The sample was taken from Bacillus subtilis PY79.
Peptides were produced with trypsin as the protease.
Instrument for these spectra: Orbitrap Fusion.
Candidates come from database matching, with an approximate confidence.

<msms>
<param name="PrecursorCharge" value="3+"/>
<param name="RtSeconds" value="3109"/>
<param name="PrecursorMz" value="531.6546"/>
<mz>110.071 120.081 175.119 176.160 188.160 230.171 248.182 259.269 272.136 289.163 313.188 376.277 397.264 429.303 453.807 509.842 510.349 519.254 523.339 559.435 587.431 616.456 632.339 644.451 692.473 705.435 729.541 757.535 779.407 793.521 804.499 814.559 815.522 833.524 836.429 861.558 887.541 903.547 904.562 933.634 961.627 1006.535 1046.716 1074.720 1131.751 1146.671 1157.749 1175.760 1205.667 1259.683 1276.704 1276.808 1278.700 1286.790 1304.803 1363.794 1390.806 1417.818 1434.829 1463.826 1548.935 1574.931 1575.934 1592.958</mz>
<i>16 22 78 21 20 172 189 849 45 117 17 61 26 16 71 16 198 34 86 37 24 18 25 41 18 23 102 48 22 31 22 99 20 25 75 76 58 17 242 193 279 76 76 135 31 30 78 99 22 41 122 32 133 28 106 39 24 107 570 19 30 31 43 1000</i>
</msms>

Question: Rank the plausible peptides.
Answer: [TMT6plex]-K[TMT6plex]GLGFITENR
Reliability: very high, 99%
Alternative assignments: nothing close

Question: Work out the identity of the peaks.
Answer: 175.119 (y1) | 289.163 (y2) | 519.254 (y4) | 632.339 (y5) | 779.407 (y6) | 836.429 (y7) | 1006.535 (y9) | 587.431 (b1) | 644.451 (b2) | 757.535 (b3) | 814.559 (b4) | 961.627 (b5) | 1074.720 (b6) | 1175.760 (b7) | 1304.803 (b8) | 272.136 (y2-NH3) | 1157.749 (b7-H2O) | 1286.790 (b8-H2O) | 559.435 (a1) | 616.456 (a2) | 729.541 (a3) | 933.634 (a5) | 1046.716 (a6) | 1276.808 (a8) | 1592.958 (precursor) | 120.081 (immonium F) | 230.171 (intact tag)